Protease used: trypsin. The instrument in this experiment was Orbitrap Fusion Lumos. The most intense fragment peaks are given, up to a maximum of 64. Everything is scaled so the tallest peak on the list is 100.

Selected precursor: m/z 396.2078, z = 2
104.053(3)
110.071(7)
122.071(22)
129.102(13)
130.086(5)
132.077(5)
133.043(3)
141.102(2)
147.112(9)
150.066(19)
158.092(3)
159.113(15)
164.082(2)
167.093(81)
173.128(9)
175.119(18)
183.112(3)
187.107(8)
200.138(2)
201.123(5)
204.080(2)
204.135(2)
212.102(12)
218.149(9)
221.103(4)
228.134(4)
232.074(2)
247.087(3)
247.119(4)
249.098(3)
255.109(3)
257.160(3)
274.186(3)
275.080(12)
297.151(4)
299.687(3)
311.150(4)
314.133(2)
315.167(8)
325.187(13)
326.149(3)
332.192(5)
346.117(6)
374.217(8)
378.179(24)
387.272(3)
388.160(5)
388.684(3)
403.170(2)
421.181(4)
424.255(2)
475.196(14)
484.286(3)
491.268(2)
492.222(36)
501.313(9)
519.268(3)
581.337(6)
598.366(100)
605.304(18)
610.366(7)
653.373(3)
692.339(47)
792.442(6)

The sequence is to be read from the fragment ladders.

The precursor ion at m/z 396.2078 carries charge 2+, so its neutral mass is 790.401 Da.

y series (read from the C-terminus; start 19.018, water plus a proton):
y1 147.112: +128.094 = K
y2 218.149: +71.037 = A
y3 378.179: +160.030 = C(+57.02)
y4 492.222: +114.043 = N
y5 605.304: +113.082 = L/I
y6 692.339: +87.035 = S
MH+ - last y ion: 99.07 = V

Result: VSINC[+57.0215]AK, 790.401 Da (calculated). These steps cannot tell L from I.

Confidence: almost certain
Interpreted peaks:
| m/z | ion |
|---|---|
| 692.339 | y6 |
| 492.222 | y4 |
| 378.179 | y3 |
| 605.304 | y5 |
| 159.113 | a2 |
| 475.196 | y4-17 |
| 129.102 | y1-18 |
| 147.112 | y1 |
| 218.149 | y2 |
| 315.167 | int. SIN |
| 187.107 | b2 |
| 346.117 | int. NC[+57.0215]A |
| 201.123 | y2-17 |
| 130.086 | y1-17 |
| 133.043 | imm(C(cam)) |
| 200.138 | y2-18 |